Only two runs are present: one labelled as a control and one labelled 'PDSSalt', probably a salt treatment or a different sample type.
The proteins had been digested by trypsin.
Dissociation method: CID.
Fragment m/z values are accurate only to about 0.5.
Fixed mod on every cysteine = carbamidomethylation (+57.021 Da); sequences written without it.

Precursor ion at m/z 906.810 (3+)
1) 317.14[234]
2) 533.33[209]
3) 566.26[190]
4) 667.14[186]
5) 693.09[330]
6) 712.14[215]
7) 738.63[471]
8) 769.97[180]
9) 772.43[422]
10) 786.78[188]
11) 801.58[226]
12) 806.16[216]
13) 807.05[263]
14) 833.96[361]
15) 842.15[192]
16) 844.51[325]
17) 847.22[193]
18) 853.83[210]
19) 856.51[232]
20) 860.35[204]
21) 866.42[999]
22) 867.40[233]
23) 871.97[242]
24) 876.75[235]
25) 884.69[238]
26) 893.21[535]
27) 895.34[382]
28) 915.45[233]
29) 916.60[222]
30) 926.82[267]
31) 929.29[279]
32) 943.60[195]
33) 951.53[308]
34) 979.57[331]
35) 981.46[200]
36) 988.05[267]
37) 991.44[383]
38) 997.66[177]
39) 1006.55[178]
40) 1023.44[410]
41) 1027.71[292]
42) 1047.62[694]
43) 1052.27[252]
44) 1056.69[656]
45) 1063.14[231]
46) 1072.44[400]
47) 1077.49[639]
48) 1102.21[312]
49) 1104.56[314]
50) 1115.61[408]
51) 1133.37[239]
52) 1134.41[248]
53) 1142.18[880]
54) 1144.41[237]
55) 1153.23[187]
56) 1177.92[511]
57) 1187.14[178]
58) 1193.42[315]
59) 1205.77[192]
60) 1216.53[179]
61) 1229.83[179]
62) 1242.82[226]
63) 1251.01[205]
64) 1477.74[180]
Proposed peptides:
1. LDALVIIGGVTSNTDAAQLAETFAEAK 0.90
Modified residues: none | Elemental formula: C119H196N30O42 | Monoisotopic mass: 2717.4123 Da | Explained intensity: 33% | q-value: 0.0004
Peak annotations:
738.63 → b7
833.96 → y16++
866.42 → y8
867.40 → y8 isotope
884.69 → y17++
951.53 → b10
979.57 → y9
991.44 → y20++
1047.62 → y21++
1077.49 → b22++
1104.56 → y22++
1142.18 → b23-H2O++
1177.92 → b24-H2O++